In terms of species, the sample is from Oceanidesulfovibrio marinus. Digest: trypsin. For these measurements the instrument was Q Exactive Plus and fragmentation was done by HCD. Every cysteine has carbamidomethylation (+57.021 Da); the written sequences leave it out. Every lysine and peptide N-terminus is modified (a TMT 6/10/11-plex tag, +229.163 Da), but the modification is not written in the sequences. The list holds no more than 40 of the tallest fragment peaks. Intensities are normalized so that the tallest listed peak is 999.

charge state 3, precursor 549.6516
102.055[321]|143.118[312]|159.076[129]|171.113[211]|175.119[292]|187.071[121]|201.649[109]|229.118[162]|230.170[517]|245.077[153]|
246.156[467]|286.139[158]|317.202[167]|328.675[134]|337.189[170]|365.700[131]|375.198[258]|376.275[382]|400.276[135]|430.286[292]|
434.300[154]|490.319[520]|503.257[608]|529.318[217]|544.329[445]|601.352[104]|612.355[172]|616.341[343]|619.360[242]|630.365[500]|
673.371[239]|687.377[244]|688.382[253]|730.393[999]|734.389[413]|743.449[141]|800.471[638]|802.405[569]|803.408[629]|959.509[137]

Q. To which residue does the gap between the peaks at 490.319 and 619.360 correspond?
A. They sit 129.041 apart, and that matches glutamate (E) (residue mass 129.043).

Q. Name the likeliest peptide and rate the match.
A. AVETLGLDENK
Reliability: very high
Other contenders: none in contention

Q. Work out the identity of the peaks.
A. y1 at 376.275; y2 at 490.319; y3 at 619.360; y4 at 734.389; b2 at 400.276; b3 at 529.318; b4 at 630.365; b5 at 743.449; b6 at 800.471; y3-H2O at 601.352; b4-H2O at 612.355; int. GLD at 286.139; imm E at 102.055; cleaved tag at 230.170

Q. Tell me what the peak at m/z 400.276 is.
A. m/z 400.276 is assigned as b2, that is, the first 2 residues (AV), charge 1+.

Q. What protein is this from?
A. Methyl-accepting chemotaxis protein (E8L03_07410, A0ABX6NDT7), residues 121 to 131 (shared; other genes: 1).

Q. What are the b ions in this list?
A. b2, b3, b4, b5 and b6.

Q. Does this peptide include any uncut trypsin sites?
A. None were missed.